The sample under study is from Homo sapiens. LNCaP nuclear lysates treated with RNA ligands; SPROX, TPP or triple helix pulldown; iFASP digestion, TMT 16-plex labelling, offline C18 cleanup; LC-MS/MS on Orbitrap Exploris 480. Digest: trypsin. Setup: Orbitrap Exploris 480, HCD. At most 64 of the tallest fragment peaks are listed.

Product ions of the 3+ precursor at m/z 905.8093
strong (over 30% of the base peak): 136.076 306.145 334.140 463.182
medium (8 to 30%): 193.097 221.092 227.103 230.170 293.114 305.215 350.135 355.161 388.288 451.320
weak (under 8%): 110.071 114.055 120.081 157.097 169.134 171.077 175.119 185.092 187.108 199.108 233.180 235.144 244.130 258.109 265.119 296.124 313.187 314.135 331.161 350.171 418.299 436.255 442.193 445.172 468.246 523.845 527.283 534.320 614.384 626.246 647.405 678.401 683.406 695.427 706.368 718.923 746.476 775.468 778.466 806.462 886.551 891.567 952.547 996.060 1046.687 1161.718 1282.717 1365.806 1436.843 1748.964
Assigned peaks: y1 +K(+304.21) = 451.320 | y2 +Y = 614.384 | y3 +K(+304.21) = 1046.687 | y3(2+) = 523.845 | y4 +D = 1161.718 | y6 +GF = 1365.806 | y6(2+) = 683.406 | y7 +A = 1436.843 | y7(2+) = 718.923 | y8(2+) +L = 775.468 | y11(2+) +PEQ = 952.547 | y12(2+) +S = 996.060 | b1 +(+42.01)-A = 114.055 | b2 +G = 171.077 | b3 +Y = 334.140 | b4 +E = 463.182 | b5 +Y = 626.246 | b4-18 = 445.172 | a3 = 306.145 | int. SP-28 = 157.097 | int. SP = 185.092 | int. VS = 187.108 | int. GY-28 = 193.097 | int. PE-28 = 199.108 | int. GY = 221.092 | int. PE = 227.103 | int. EQ = 258.109 | int. YE-28 = 265.119 | int. YE = 293.114 | int. SPE-18 = 296.124 | int. QLA = 313.187 | int. SPE = 314.135 | int. GYE = 350.135 | int. YVS = 350.171 | int. PEQ = 355.161 | int. SPEQ = 442.193 | int. PEQL = 468.246 | imm F = 120.081 | imm Y = 136.076 | tag ion = 305.215
Matches:
1) (+42.01)-AGYEYVSPEQLAGFDK(+304.21)YK(+304.21) (confident)
Monoisotopic mass: 2714.4089 Da
Cleavages seen: 14 of 17
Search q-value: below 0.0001
Protein: Ethanolaminephosphotransferase 1 (SELENOI, Q9C0D9)
Position in protein: 2-19
Neutral mass: 2714.406 Da
Residues whose order the peaks leave open: P8-Q10, G13-F14